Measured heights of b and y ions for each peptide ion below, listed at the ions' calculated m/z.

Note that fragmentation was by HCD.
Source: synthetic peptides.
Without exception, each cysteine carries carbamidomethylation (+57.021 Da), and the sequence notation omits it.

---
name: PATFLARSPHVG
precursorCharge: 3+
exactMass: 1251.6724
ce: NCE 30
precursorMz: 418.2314
masses: [169.097, 175.108, 270.145, 312.167, 379.221, 409.219, 417.213, 418.741, 422.737, 471.264, 492.275, 496.251, 530.297, 539.793, 542.799, 578.317, 652.353, 723.390, 836.474, 844.468, 983.542]
heights: [73, 73, 20, 13, 10, 11, 11, 64, 42, 26, 41, 7, 6, 53, 79, 100, 11, 31, 29, 18, 21]
ion: ["b(2)", "y(2)", "b(3)", "y(3)", "b(7) 2+", "y(4)", "b(4)", "y(8) 2+", "b(8) 2+", "b(9) 2+", "y(9) 2+", "y(5)", "b(5)", "b(10) 2+", "y(10) 2+", "y(11) 2+", "y(6)", "y(7)", "y(8)", "b(8)", "y(9)"]

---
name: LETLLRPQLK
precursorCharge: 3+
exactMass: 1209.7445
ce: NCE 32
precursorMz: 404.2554
masses: [147.113, 243.134, 260.197, 321.208, 344.182, 377.750, 388.255, 412.255, 434.292, 484.816, 485.308, 549.338, 641.409, 754.493, 867.577, 951.562, 968.625]
heights: [63, 36, 29, 4, 7, 19, 1, 2, 34, 97, 90, 46, 37, 100, 34, 11, 6]
ion: ["y(1)", "b(2)", "y(2)", "y(5) 2+", "b(3)", "y(6) 2+", "y(3)", "b(7) 2+", "y(7) 2+", "y(8) 2+", "y(4)", "y(9) 2+", "y(5)", "y(6)", "y(7)", "b(8)", "y(8)"]

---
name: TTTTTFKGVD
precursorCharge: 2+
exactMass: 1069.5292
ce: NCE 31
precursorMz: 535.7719
masses: [134.045, 203.103, 233.113, 304.150, 333.676, 418.230, 565.298, 666.346, 767.393, 838.430, 868.441, 937.499, 969.489]
heights: [24, 95, 5, 7, 2, 50, 43, 60, 63, 16, 100, 4, 5]
ion: ["y(1)", "b(2)", "y(2)", "b(3)", "y(6) 2+", "y(4)", "y(5)", "y(6)", "y(7)", "b(8)", "y(8)", "b(9)", "y(9)"]

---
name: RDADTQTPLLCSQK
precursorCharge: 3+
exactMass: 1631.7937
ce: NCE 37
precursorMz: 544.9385
masses: [147.113, 272.135, 275.171, 280.127, 343.172, 362.203, 394.680, 423.231, 458.199, 522.234, 559.247, 588.308, 635.318, 681.340, 687.306, 748.402, 788.353, 845.455, 946.503, 998.490]
heights: [14, 7, 7, 5, 13, 26, 4, 21, 100, 48, 47, 4, 60, 2, 72, 31, 17, 76, 7, 2]
ion: ["y(1)", "b(2)", "y(2)", "b(5) 2+", "b(3)", "y(3)", "b(7) 2+", "y(7) 2+", "b(4)", "y(4)", "b(5)", "y(10) 2+", "y(5)", "y(12) 2+", "b(6)", "y(6)", "b(7)", "y(7)", "y(8)", "b(9)"]

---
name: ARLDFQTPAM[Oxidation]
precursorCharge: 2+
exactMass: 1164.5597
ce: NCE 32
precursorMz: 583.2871
masses: [166.053, 228.146, 237.090, 334.143, 341.230, 366.195, 416.719, 435.191, 456.257, 603.325, 731.383, 832.431, 929.484, 1000.521]
heights: [61, 2, 25, 100, 1, 2, 4, 14, 22, 12, 33, 63, 1, 21]
ion: ["y(1)", "b(2)", "y(2)", "y(3)", "b(3)", "b(6) 2+", "b(7) 2+", "y(4)", "b(4)", "b(5)", "b(6)", "b(7)", "b(8)", "b(9)"]

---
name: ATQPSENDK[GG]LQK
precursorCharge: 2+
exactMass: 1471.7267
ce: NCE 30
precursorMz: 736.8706
masses: [147.113, 173.092, 275.171, 301.151, 388.255, 586.799, 630.393, 650.828, 745.420, 859.463, 988.506, 1075.538, 1172.591]
heights: [5, 3, 4, 4, 3, 50, 7, 2, 4, 9, 6, 10, 100]
ion: ["y(1)", "b(2)", "y(2)", "b(3)", "y(3)", "y(9) 2+", "y(4)", "y(10) 2+", "y(5)", "y(6)", "y(7)", "y(8)", "y(9)"]

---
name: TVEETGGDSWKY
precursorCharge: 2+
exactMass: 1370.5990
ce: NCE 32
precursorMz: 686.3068
masses: [182.081, 201.123, 310.176, 330.166, 457.206, 459.209, 496.255, 583.287, 698.314, 755.336, 812.357, 913.405, 1042.448, 1171.490]
heights: [96, 100, 55, 28, 10, 6, 13, 25, 9, 13, 46, 54, 37, 88]
ion: ["y(1)", "b(2)", "y(2)", "b(3)", "y(8) 2+", "b(4)", "y(3)", "y(4)", "y(5)", "y(6)", "y(7)", "y(8)", "y(9)", "y(10)"]

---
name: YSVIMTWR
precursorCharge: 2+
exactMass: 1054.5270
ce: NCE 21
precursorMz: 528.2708
masses: [175.119, 251.103, 350.171, 353.689, 361.198, 403.223, 446.739, 462.246, 463.255, 593.286, 594.296, 695.343, 706.370, 805.439, 892.471]
heights: [4, 48, 28, 2, 8, 15, 3, 33, 19, 92, 17, 2, 100, 70, 37]
ion: ["y(1)", "b(2)", "b(3)", "y(5) 2+", "y(2)", "y(6) 2+", "y(7) 2+", "y(3)", "b(4)", "y(4)", "b(5)", "b(6)", "y(5)", "y(6)", "y(7)"]

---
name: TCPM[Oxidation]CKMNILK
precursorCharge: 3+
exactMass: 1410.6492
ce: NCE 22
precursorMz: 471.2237
masses: [147.113, 262.086, 527.266, 575.793, 655.808]
heights: [2, 17, 1, 100, 5]
ion: ["y(1)", "b(2)", "y(8) 2+", "y(9) 2+", "y(10) 2+"]